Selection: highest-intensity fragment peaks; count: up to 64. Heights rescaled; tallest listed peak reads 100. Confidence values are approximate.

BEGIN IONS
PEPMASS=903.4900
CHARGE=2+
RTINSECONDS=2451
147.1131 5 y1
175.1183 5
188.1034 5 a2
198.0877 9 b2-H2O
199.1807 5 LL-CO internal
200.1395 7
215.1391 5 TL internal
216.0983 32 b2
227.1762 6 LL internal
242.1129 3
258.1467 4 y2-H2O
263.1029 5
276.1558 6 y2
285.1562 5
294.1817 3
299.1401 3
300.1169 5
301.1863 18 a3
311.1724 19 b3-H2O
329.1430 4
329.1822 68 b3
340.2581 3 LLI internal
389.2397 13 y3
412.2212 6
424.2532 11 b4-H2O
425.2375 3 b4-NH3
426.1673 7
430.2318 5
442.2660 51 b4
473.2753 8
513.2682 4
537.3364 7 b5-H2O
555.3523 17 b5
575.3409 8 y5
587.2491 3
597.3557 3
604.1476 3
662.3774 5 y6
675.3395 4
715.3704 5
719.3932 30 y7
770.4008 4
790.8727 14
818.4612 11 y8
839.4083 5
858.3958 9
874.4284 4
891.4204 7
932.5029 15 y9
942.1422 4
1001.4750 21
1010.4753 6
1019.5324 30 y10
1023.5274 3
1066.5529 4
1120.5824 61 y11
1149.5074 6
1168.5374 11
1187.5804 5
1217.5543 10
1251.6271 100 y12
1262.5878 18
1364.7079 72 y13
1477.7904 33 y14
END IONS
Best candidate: NTLLIMTSNVGSSVIEK (99%)
Matched intensity: 75% | Measured neutral mass: 1804.965 Da | Order not shown by the fragments: N1-T2, S13-V14

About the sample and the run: Organism(s): Arabidopsis thaliana. Proteins were cut into peptides with trypsin.